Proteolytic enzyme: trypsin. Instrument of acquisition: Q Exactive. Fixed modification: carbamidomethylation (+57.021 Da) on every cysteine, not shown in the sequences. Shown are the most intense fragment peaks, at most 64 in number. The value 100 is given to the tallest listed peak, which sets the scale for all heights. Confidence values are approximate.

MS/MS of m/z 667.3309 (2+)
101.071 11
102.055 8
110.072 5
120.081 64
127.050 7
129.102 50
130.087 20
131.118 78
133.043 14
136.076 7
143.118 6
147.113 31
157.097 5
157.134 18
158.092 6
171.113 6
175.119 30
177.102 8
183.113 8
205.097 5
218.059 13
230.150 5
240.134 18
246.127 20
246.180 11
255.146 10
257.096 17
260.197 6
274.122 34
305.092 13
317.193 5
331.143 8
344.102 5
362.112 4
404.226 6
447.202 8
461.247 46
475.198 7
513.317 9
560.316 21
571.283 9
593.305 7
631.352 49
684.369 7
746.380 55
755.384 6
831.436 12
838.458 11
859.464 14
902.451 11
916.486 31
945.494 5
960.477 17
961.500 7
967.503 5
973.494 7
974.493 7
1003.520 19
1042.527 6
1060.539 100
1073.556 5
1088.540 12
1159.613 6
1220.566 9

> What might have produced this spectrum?
LCGSGLDAVGSAAR
Probability correct: 99%

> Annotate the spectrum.
y_1 (175.119); y_3 (317.193); y_4 (404.226); y_5 (461.247); y_6 (560.316); y_7 (631.352); y_8 (746.380); y_9 (859.464); y_10 (916.486); y_11 (1003.520); y_12 (1060.539); y_13 (1220.566); b_2 (274.122); b_3 (331.143); b_5 (475.198); y_1-NH3 (158.092); y_12-H2O (1042.527); a_2 (246.127); a_5 (447.202); internal-VG-CO (129.102); internal-VG (157.097); internal-CG (218.059); internal-CGS (305.092); internal-CGSG (362.112); immonium C(cam) (133.043)
Further peaks fit a co-eluting peptide: VAREDLFEQVK, charge 2, m/z 667.36; its peaks: y_1 (147.113); b_2 (171.113); y_2 (246.180); b_5 (571.283); b_6 (684.369); b_7 (831.436); b_8 (960.477); b_9 (1088.540)